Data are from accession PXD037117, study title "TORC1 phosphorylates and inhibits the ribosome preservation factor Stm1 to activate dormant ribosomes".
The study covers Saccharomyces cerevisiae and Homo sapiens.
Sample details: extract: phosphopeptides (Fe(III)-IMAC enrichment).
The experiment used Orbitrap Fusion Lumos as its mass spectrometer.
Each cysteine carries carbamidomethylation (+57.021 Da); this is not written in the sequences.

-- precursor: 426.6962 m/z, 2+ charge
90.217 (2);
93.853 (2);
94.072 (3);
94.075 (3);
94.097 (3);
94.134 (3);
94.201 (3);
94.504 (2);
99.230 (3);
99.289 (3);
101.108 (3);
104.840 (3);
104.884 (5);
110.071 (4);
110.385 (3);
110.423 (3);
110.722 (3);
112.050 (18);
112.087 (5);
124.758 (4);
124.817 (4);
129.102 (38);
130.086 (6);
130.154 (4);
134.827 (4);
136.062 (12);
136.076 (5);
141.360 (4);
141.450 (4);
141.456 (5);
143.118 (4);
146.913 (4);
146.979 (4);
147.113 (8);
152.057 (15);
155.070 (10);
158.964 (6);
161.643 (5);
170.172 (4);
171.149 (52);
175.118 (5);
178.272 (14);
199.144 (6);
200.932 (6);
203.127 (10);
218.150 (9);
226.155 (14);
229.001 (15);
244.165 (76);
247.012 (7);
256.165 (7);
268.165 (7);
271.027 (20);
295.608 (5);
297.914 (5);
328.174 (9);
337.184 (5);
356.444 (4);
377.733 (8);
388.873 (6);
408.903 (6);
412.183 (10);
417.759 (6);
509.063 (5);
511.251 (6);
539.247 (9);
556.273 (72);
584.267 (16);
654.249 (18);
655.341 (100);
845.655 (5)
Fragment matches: y6-H3PO4 at 655.341, y2 at 244.165, y5-H3PO4 at 556.273, a2 at 171.149, y1-H2O at 129.102, y5 at 654.249, y2-H2O at 226.155, y6-H3PO4^2 at 328.174, y1 at 147.113, b3-H3PO4 at 268.165, y1-NH3 at 130.086, b5-H3PO4 at 511.251, b2 at 199.144, imm. K at 101.108
Possible sequences: {"VVS[+79.9663]NEPK": 0.99}
Chemical formula: C33H58N9O15P
Calculated mass: 851.3790 Da
Precursor error: -1.4 ppm
Precursor neutral mass: 851.378 Da
Stretches of unproven order: S3-E5